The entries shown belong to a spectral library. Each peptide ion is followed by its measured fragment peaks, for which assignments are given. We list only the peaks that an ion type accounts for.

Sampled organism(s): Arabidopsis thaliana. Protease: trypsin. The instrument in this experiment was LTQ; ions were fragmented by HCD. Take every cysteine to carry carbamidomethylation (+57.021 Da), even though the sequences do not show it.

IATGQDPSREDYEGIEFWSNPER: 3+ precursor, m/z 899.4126
	120.081 , 334 <immonium F>
	136.075 , 450 <immonium Y>
	143.118 , 261 <int GI-CO>
	157.133 , 620 <a2>
	159.091 , 387 <immonium W>
	171.112 , 217 <int GI>
	175.119 , 411 <y1>
	185.128 , 670 <b2>
	286.176 , 150 <b3>
	287.136 , 139 <y2-NH3>
	325.189 , 119 <b4-H2O>
	384.191 , 130 <y3-NH3>
	401.214 , 548 <y3>
	402.163 , 182 <int TGQD>
	515.256 , 345 <y4>
	586.280 , 233 <b6>
	602.288 , 965 <y5>
	751.834 , 172 <b14-NH3(2+)>
	760.335 , 399 <b14(2+)>
	788.369 , 940 <y6>
	881.395 , 165 <b16(2+)>
	935.433 , 913 <y7>
	1047.463 , 189 <y8-NH3>
	1055.976 , 629 <y17(2+)>
	1064.478 , 999 <y8>
	1177.526 , 206 <y19(2+)>
	1206.035 , 212 <y20(2+)>
	1234.576 , 288 <y10>
	1256.556 , 359 <y21(2+)>
	1292.066 , 150 <y22(2+)>
	1292.567 , 277 <y22(2+) 13C>
	1519.659 , 168 <b14>
Confidence in the match: almost certain

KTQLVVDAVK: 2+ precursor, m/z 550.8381
	101.071 , 199 <immonium Q>
	129.102 , 999 <y1-H2O>
	130.086 , 239 <y1-NH3>
	147.112 , 560 <y1>
	230.149 , 81 <b2>
	246.180 , 83 <y2>
	317.217 , 355 <y3>
	531.306 , 133 <y5>
	542.331 , 127 <prec-NH3(2+)>
	630.381 , 129 <y6>
	743.466 , 114 <y7>
	784.459 , 81 <b7>
	855.494 , 133 <b8>
	871.527 , 125 <y8>
	972.573 , 196 <y9>
Confidence in the match: almost certain